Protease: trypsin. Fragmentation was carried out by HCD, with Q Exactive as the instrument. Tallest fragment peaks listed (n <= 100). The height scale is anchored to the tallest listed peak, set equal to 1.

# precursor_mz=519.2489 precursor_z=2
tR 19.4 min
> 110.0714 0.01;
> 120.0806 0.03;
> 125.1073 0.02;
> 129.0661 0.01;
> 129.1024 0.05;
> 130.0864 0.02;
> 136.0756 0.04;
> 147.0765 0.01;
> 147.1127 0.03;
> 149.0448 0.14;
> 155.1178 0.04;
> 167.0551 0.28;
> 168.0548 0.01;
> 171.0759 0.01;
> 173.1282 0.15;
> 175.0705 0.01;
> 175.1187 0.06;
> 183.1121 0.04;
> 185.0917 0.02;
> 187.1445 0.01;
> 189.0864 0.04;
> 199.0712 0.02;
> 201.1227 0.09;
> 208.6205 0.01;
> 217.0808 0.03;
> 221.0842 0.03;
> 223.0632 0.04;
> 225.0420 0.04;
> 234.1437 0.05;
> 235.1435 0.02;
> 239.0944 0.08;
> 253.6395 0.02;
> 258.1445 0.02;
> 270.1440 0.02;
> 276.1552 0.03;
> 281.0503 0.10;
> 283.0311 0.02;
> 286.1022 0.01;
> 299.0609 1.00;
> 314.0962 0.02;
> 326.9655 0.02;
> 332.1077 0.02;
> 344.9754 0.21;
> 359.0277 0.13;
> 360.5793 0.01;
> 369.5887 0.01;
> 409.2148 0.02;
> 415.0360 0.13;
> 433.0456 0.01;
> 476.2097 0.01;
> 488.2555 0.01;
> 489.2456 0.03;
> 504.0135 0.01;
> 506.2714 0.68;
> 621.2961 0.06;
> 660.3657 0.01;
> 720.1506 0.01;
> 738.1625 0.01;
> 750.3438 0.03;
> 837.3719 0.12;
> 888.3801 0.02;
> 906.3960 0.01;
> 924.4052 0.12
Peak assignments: y1 +R (175.12) | y3 +SF (409.21) | y4 +P (506.27) | y4(2+) (253.64) | y5 +D (621.30) | y6 +E (750.34) | y7 +S (837.37) | y8 +S (924.41) | b2 +LS (201.12) | y4-18 (488.26) | y4-17 (489.25) | y8-18 (906.40) | b2-18 (183.11) | b3-18 (270.14) | a2 (173.13) | int SED-18 (314.10) | int SED (332.11) | F immonium (120.08)
Rank 1: LSSEDPSFR
Match confidence: secure, 99%
Mods: none; Elemental formula: C44H68N12O17; Calculated mass: 1036.4825 Da; Share of listed intensity explained: 35%; Cleavages seen: 7 of 8; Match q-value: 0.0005; Order taken from the database: S7-F8